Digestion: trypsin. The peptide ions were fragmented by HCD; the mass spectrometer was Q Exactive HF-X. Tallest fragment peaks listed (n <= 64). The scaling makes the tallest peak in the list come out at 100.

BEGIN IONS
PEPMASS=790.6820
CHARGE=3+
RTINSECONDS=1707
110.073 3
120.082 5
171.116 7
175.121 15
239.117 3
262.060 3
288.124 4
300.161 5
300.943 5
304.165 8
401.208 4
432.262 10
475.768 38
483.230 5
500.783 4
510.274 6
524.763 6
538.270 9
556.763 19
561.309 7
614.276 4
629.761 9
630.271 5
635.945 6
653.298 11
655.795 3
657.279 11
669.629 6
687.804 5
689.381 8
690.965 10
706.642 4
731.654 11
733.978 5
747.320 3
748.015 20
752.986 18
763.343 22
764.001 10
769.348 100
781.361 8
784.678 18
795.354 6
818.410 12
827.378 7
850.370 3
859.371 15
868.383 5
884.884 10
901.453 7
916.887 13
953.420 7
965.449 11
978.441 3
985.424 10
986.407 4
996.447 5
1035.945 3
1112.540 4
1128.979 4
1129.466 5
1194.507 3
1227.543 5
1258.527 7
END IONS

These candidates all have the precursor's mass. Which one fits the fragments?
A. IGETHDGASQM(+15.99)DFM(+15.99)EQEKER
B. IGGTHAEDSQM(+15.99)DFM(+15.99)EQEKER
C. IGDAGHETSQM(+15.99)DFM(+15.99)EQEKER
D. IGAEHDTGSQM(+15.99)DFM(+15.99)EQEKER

A. Compare the matched b and y ions: 24 for A, 16 for B, 16 for C and 16 for D.

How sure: confident
Interpreted peaks:
H immonium 110.073
F immonium 120.082
b2 171.116
y1 175.121
internal TH 239.117
internal GET 288.124
b3 300.161
y2 304.165
b4 401.208
y3 432.262
y7++ 483.230
a5 510.274
y8-CH4SO++ 524.763
b5 538.270
y8++ 556.763
y4 561.309
y9++ 614.276
b12++ 629.761
b6 653.298
y10-CH4SO++ 655.795
y10++ 687.804
y17+++ 690.965
y18+++ 733.978
y19+++ 752.986
b8-H2O 763.343
prec-CH4SO+++ 769.348
b8 781.361
prec-H2O+++ 784.678
y12++ 795.354
y6 818.410
y14-CH4SO++ 827.378
b9-H2O 850.370
y14++ 859.371
b9 868.383
y15-CH4SO++ 884.884
y7-CH4SO 901.453
y15++ 916.887
y16-CH4SO++ 953.420
y7 965.449
b10-H2O 978.441
y16++ 985.424
b10 996.447
y17++ 1035.945
y19++ 1128.979
y9 1227.543
b12 1258.527